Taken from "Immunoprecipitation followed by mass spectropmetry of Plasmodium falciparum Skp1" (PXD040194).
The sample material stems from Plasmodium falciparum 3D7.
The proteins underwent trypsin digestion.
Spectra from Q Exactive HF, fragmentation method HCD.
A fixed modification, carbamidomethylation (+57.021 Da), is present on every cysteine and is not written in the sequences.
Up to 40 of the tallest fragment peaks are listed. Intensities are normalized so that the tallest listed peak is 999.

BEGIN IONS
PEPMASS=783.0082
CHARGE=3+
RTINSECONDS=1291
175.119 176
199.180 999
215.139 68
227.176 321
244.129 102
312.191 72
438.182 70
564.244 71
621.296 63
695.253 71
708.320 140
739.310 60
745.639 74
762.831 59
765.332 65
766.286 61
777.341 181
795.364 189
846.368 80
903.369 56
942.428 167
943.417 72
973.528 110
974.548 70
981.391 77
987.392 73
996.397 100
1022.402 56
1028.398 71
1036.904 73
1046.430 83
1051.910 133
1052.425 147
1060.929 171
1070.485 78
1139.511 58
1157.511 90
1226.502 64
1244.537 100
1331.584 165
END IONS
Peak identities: 175.119 [y1 +R], 621.296 [y6], 708.320 [y7 +S], 795.364 [y8 +S], 942.428 [y9 +F], 1070.485 [y10 +Q], 1157.511 [y11 +S], 1244.537 [y12 +S], 1331.584 [y13 +S], 996.397 [y19++], 1060.929 [y20++ +E], 227.176 [b2 +LL], 695.253 [b6], 766.286 [b7 +A], 903.369 [b8 +H], 1139.511 [y11-H2O], 987.392 [y19-H2O++], 1051.910 [y20-H2O++], 1052.425 [y20-NH3++], 199.180 [a2], 777.341 [prec-NH3+++]
Potential peptides:
  LLEGEDAHLSSSQFSSGSQSSR + a calcium ion in place of two protons (+37.947 Da) (site open) (confidence 90%)
From protein: Keratin, type I cytoskeletal 14 (KRT14, P02533); Protein positions: 418-439; Organism: Homo sapiens